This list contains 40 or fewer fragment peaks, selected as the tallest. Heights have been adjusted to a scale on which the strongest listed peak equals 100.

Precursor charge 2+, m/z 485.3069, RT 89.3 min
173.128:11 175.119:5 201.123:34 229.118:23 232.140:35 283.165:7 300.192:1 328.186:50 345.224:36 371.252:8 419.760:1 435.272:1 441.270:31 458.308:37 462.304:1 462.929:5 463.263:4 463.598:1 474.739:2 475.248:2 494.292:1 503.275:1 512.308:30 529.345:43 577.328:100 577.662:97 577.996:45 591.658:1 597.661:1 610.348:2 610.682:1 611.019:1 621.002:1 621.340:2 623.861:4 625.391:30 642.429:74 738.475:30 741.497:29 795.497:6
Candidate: DLVLALIGR (prob. 99%)
Calculated monoisotopic mass: 968.6019 Da; Bonds covered: 7 of 8; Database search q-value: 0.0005
Peaks accounted for:
y1	175.119
a2	201.123
b2	229.118
y2	232.140
a3	300.192
b3	328.186
y3	345.224
y7(2+)	371.252
b4	441.270
y4	458.308
b5-H2O	494.292
b5	512.308
y5	529.345
b6	625.391
y6	642.429
b7	738.475
y7	741.497
b8	795.497

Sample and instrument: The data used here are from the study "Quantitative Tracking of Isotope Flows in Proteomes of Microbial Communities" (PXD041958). The sample: organism: acid mine drainage microbial community; material: biofilm; time: time point 0; setting: laboratory bioreactor, 40 °C, aerobic. Protease: trypsin. Note that the data were acquired on LTQ Orbitrap Velos with CID fragmentation.